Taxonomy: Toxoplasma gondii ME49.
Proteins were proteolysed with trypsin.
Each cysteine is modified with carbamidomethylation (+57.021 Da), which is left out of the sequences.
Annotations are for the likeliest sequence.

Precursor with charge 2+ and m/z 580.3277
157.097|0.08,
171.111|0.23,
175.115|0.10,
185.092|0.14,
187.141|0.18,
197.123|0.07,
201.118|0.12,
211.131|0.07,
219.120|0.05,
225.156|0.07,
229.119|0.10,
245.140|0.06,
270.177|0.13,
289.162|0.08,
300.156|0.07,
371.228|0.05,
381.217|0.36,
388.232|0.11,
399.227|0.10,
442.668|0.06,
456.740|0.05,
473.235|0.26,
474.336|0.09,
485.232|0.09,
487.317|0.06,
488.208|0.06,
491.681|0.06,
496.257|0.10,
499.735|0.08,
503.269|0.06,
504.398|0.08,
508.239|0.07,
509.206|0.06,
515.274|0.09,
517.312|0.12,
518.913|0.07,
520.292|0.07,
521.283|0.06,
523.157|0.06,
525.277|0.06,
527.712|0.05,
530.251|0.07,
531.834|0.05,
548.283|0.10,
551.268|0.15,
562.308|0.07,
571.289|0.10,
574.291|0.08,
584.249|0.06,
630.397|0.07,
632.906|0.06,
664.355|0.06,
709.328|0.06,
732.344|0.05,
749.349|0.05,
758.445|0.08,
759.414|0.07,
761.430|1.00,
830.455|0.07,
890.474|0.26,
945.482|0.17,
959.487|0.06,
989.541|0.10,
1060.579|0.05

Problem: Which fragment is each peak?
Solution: 171.11: b2; 270.18: b3; 289.16: y3; 300.16: int(AVE); 371.23: a4; 381.22: y7 2+; 388.23: y4; 399.23: b4; 761.43: y7; 890.47: y8; 989.54: y9; 1060.58: y10

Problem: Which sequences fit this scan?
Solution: VAVEPLYVGGR
Confidence in the match: 0.99

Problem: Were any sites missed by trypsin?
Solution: The peptide contains none.

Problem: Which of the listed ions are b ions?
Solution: b2, b3 and b4.

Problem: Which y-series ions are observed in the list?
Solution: y3, y4, y7, y8, y9 and y10.

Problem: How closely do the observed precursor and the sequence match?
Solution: The expected m/z is 580.3271, making the error +1.0 ppm.